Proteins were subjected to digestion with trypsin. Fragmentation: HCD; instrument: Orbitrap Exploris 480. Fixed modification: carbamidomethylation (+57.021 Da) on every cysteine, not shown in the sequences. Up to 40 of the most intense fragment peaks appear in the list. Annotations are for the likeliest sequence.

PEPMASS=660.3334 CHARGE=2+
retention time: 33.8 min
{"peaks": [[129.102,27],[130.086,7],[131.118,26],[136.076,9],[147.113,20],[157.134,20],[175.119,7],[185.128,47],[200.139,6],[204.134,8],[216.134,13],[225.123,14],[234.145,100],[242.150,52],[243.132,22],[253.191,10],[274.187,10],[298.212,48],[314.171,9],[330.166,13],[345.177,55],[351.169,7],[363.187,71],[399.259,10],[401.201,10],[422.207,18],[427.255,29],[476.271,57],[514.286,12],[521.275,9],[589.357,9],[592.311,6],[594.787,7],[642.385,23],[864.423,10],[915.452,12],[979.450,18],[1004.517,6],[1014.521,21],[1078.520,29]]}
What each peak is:
147.113: y1
204.134: y2
351.169: y3
422.207: y4
521.275: y5
592.311: y6
864.423: y9
979.450: y10
1078.520: y11
242.150: b2
129.102: y1-H2O
130.086: y1-NH3
915.452: y10-CH4SO
1014.521: y11-CH4SO
594.787: y12-H2O(2+)
225.123: b2-NH3
Best match: IQVDGNTAVAM(ox)GK [0.99]
PTMs: oxidation on M11
Formula: C54H94N16O20S
Theoretical neutral mass: 1318.6551 Da
Precursor mass error: -2.2 ppm
Matched intensity: 30%
Cleavages seen: 9 of 12
Neutral mass: 1318.652 Da